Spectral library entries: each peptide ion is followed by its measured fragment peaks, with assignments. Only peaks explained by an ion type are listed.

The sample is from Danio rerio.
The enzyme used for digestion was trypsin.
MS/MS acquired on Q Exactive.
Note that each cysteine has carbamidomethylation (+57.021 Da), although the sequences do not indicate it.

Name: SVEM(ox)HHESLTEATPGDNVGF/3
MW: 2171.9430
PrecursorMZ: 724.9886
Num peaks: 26
159.1127 20 a2
166.0861 50 y1
187.1076 11 b2
223.1076 39 y2
270.1084 36 int. PGD
384.1507 100 int. PGDN
468.1874 8 b8-H2O++
477.1914 11 b8++
483.2192 29 int. PGDNV
575.2502 13 b10-H2O++
584.2581 17 b10++
639.7734 14 b11-H2O++
648.7788 29 b11++
675.2896 10 b12-H2O++
684.2960 33 b12++
705.3176 13 y7
734.8215 24 b13++
737.2977 10 b6
866.3462 13 b7
869.3779 9 b16++
1048.4536 10 b9-H2O
1066.4629 12 b9
1296.5525 10 b11
1367.5903 15 b12
1450.6263 25 b13-H2O
1468.6324 16 b13
Est. probability: 98%

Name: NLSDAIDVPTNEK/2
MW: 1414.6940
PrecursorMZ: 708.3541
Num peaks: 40
129.1026 3 y1-H2O
147.1126 2 y1
183.1127 13 int. LS-H2O
200.1391 84 a2
201.1227 2 int. LS
203.0659 3 int. SD
211.1077 8 b2-NH3
228.1339 33 b2
258.1437 2 y2-H2O
274.1026 8 int. SDA
276.1548 2 y2
295.1405 3 int. PTN-H2O
297.1550 3 b3-H2O
298.1400 5 b3-NH3
300.1546 5 int. DAI
313.1499 5 int. PTN
315.1653 5 b3
316.1489 2 int. LSD
373.1708 4 y3-NH3
387.1866 4 int. LSDA
390.1971 8 y3
412.1813 2 b4-H2O
415.1814 3 int. DAID
430.1897 4 b4
442.1903 12 int. PTNE
473.2366 4 y4-H2O
483.2194 3 b5-H2O
484.2015 6 b5-NH3
491.2455 4 y4
501.2291 9 b5
570.2870 10 y5-H2O
571.2728 9 y5-NH3
588.2977 100 y5
669.3519 2 y6-H2O
687.3654 24 y6
802.3917 27 y7
915.4772 13 y8
986.5135 9 y9
1101.5414 9 y10
1188.5708 24 y11
Est. probability: 99%